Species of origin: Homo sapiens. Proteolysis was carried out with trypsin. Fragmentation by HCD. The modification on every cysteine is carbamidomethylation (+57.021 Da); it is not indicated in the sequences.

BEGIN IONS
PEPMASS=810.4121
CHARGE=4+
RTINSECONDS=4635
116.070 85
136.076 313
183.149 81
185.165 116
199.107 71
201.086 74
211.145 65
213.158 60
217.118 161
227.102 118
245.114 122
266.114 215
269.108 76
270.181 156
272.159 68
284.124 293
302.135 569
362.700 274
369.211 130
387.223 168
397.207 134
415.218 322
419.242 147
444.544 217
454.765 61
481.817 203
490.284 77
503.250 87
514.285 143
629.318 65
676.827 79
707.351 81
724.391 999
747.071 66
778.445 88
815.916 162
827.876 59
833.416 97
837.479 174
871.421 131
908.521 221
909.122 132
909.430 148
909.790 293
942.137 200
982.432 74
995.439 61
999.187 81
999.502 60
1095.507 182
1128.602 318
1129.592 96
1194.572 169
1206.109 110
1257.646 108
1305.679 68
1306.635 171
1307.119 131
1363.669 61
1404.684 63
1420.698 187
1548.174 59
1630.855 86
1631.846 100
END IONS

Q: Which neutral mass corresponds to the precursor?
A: That works out to 3237.619 Da: (m/z − 1.00728) × 4.

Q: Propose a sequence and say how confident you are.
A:
- (ac)-TTGIVLDSGDGVTHNVPIYEGYALPHAIMR (prob. 0.99)

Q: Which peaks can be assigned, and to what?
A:
116.070 → a1
136.076 → imm. Y
183.149 → int. PI-CO
185.165 → int. IV-CO
211.145 → int. PI
213.158 → int. IV
217.118 → a2
227.102 → b2-H2O
245.114 → b2
270.181 → int. GIV
272.159 → int. TGI
284.124 → b3-H2O
302.135 → b3
362.700 → y6++
387.223 → a4
397.207 → b4-H2O
415.218 → b4
419.242 → y3
454.765 → y8++
490.284 → y4
503.250 → int. PIYE
514.285 → b5
629.318 → y11++
724.391 → y6
815.916 → y14++
837.479 → y7
871.421 → y24+++
908.521 → y8
909.122 → y25+++
942.137 → y26+++
1128.602 → y10
1257.646 → y11
1306.635 → b25++
1420.698 → y12
1630.855 → y14
1631.846 → y14 isotope

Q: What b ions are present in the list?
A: b2, b3, b4, b5 and b25.

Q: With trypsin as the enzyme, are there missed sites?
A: It has none.

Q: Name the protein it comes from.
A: Actin, alpha skeletal muscle (ACTA1, P68133), residues 150 to 179; it is shared, with other genes numbering 3.

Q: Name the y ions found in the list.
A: y3, y4, y6, y7, y8, y10, y11, y12, y14, y24, y25 and y26.